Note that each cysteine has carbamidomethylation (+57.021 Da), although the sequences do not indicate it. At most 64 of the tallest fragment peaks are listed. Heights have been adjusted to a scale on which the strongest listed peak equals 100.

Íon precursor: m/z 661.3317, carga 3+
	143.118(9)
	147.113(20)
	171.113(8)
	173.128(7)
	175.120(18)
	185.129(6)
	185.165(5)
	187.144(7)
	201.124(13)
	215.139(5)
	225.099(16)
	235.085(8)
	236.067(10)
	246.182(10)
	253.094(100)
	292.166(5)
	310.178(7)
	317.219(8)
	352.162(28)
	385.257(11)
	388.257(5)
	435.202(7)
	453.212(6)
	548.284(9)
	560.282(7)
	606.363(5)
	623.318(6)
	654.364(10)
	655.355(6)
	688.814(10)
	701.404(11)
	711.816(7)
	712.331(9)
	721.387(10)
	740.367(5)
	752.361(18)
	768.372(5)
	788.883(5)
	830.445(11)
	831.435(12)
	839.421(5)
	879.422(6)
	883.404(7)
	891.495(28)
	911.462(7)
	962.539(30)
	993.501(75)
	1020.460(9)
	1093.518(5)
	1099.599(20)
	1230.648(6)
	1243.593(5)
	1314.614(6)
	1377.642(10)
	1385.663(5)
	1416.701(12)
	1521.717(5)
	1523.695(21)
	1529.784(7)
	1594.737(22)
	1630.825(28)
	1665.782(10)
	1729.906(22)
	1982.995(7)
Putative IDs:
* DHVTLGEMHAGLDFAAAVK | 0.99
Elemental formula: C87H136N24O27S | Mass error: +0.3 ppm | Share of listed intensity explained: 66% | Cleavages seen: 16 of 18 | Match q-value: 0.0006 | Source protein: Serine--tRNA ligase (serS, A0A7H8UIK7) | Species: Enterobacter cloacae | Order not shown by the fragments: D1-H2, G11-L12
Peak labels:
	143.118(9) internal LG-CO
	147.113(20) y1
	171.113(8) internal LG
	173.128(7) internal VT-CO
	175.120(18) none
	185.129(6) none
	185.165(5) none
	187.144(7) internal TL-CO
	201.124(13) internal VT
	215.139(5) internal TL
	225.099(16) a2
	235.085(8) b2-H2O
	236.067(10) none
	246.182(10) y2
	253.094(100) b2
	292.166(5) none
	310.178(7) none
	317.219(8) y3
	352.162(28) b3
	385.257(11) none
	388.257(5) y4
	435.202(7) b4-H2O
	453.212(6) b4
	548.284(9) b5-H2O
	560.282(7) none
	606.363(5) y6
	623.318(6) b6
	654.364(10) none
	655.355(6) none
	688.814(10) b13²⁺
	701.404(11) none
	711.816(7) none
	712.331(9) none
	721.387(10) y7
	740.367(5) none
	752.361(18) b7
	768.372(5) none
	788.883(5) none
	830.445(11) none
	831.435(12) none
	839.421(5) none
	879.422(6) none
	883.404(7) b8
	891.495(28) y9
	911.462(7) none
	962.539(30) y10
	993.501(75) none
	1020.460(9) b9
	1093.518(5) none
	1099.599(20) y11
	1230.648(6) y12
	1243.593(5) b12-H2O
	1314.614(6) none
	1377.642(10) none
	1385.663(5) none
	1416.701(12) y14
	1521.717(5) none
	1523.695(21) b14
	1529.784(7) y15
	1594.737(22) b15
	1630.825(28) y16
	1665.782(10) b16
	1729.906(22) y17
	1982.995(7) none

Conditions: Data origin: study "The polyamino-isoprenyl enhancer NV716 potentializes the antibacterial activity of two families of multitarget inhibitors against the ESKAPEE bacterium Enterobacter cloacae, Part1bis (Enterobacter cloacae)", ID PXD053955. Organism: Enterobacter cloacae. Experimental condition: strain: ATCC 23355; material: cell lysate; extract: streptavidin enrichment of click-labelled proteins. For digestion, trypsin was used. Instrument: Q Exactive Plus. Fragments with a clear isotope pattern were recalculated as singly charged ions.